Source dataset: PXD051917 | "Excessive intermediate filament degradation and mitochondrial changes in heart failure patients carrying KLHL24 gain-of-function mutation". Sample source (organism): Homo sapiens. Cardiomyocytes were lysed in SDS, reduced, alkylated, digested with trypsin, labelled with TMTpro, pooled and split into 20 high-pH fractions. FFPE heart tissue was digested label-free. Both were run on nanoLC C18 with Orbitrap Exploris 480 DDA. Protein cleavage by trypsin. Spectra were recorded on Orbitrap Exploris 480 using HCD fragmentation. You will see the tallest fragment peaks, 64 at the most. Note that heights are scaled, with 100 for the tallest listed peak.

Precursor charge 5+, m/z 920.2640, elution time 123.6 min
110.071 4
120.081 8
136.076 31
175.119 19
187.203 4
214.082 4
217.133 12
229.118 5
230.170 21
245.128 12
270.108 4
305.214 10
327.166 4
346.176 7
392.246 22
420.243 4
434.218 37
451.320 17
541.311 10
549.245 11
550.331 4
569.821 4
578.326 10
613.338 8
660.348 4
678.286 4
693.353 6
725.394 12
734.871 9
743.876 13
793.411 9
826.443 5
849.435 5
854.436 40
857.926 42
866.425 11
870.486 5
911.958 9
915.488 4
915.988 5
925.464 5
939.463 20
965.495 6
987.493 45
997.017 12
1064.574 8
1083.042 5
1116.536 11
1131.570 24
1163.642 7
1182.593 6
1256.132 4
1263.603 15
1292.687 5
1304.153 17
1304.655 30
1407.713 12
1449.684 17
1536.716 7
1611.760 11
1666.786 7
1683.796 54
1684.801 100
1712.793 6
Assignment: [+304.2071]-DNK[+304.2071]DGSC[+57.0215]TVEYIPFTPGDYDVNITFGGRPIPGSPFR
Confidence: 90%
Other candidates: none in contention
Modified residues: a TMTpro tag on the N-terminus, a TMTpro tag on K3 and carbamidomethylation on C7 | Elemental formula: C194[13C]14H312N48[15N]4O63S | Calculated monoisotopic mass: 4596.2881 Da | Mass error: -1.0 ppm | Matched intensity: 44% | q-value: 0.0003 | Observed mass: 4596.284 Da | Order taken from the database: N2-D4, P13-T15, G17-D18, D20-R28, P29-I30, P31-F35
Matched peaks:
987.493 → b12-NH3++
857.926 → b10++
136.076 → imm. Y
1304.655 → y24++ isotope
1131.570 → y21++
392.246 → a1
939.463 → b11++
175.119 → y1
1304.153 → y24++
743.876 → b8++
997.017 → y18++
245.128 → y4-NH3++
305.214 → tag ion
541.311 → b4++
793.411 → b9++
734.871 → b8-H2O++
120.081 → imm. F
613.338 → b6++
346.176 → internal PFT
693.353 → b7++
1083.042 → y20++
870.486 → y8
915.988 → y17++ isotope
569.821 → b5++
660.348 → y6
270.108 → internal PGD
915.488 → y17++
420.243 → b1
Probably co-isolated: [+304.2071]-SWFEPLVEDMQR [z=2] - y3 434.218, y4 549.245, b2 578.326, y5 678.286, b3 725.394, b4 854.436, b6 1064.574, y9 1116.536, b7 1163.642, y10 1263.603, b8 1292.687, b9 1407.713, y11 1449.684